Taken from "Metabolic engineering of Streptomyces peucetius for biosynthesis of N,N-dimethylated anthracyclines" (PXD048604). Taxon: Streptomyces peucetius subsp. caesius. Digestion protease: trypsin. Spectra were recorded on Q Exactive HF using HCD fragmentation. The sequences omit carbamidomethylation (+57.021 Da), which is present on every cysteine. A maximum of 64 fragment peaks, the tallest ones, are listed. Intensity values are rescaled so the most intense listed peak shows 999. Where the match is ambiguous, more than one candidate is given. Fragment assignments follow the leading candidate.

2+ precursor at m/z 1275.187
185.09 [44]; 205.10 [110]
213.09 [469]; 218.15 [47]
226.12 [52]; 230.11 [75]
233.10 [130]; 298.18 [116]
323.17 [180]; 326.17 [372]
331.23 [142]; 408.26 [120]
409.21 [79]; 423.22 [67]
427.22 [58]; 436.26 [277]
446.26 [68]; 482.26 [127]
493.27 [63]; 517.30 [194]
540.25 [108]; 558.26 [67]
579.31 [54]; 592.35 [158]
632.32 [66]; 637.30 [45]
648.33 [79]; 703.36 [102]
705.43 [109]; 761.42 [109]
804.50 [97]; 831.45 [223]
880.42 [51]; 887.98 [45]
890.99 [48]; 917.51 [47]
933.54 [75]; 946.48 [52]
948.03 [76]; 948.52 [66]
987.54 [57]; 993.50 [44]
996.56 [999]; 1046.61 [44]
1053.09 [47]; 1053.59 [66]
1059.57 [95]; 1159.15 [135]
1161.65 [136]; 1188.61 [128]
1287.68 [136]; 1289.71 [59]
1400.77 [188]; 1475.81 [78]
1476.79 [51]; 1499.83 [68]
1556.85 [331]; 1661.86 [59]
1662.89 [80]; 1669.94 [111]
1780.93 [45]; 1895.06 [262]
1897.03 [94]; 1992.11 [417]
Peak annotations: 218.15 = y2; 331.23 = y3; 446.26 = y4; 517.30 = y5; 632.32 = y6; 703.36 = y7; 831.45 = y8; 946.48 = y9; 1059.57 = y10; 1188.61 = y11; 1287.68 = y12; 1400.77 = y13; 1499.83 = y14; 1556.85 = y15; 1669.94 = y16; 1895.06 = y18; 948.03 = y18^2; 1992.11 = y19; 996.56 = y19^2; 1053.09 = y20^2; 1159.15 = y22^2; 233.10 = b2; 558.26 = b5; 880.42 = b8; 993.50 = b9; 890.99 = y17-NH3^2; 987.54 = y19-H2O^2; 540.25 = b5-H2O; 637.30 = b6-H2O; 205.10 = a2; 185.09 = internal PD-CO; 213.09 = internal PD; 226.12 = internal PQ; 323.17 = internal PPQ; 326.17 = internal PDL; 423.22 = internal PDLP; 436.26 = internal LPPQ; 493.27 = internal PPQIG; 592.35 = internal PPQIGV; 648.33 = internal PDLPPQ; 1053.59 = y20^2 13C
Proposed peptide: TMPDLPPQIGVLVELDKADADLAK
Confidence: near certain
PTMs: none
Molecular formula: C113H189N27O37S
Monoisotopic mass: 2548.3458 Da
Intensity explained: 78%
Bonds covered: 19 of 23
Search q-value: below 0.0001
Protein match: Elongation factor Ts (tsf, A0ABY6ICE8)
Location: 159-182